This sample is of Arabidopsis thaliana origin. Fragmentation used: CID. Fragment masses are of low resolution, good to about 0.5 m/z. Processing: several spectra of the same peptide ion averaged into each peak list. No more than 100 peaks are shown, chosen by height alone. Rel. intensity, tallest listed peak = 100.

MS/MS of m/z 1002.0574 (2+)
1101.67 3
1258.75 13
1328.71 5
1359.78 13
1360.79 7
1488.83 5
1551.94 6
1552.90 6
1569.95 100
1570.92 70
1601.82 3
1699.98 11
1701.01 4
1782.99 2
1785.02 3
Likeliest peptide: [iTRAQ8plex]-EPLTGTTQQVEIQVR, high
Mods: an iTRAQ 8-plex tag on the N-terminus; Share of listed intensity explained: 86%; Backbone bonds with an ion: 4 of 14; Order not fixed by the main ion series: P2-T4, G5-E11, Q13-R15
Peaks accounted for:
* 1258.75 = y11
* 1569.95 = y14
* 1488.83 = b11
* 1601.82 = b12
* 1551.94 = y14-H2O
* 1552.90 = y14-NH3
* 1359.78 = y12 or b10
* 1570.92 = y14 isotope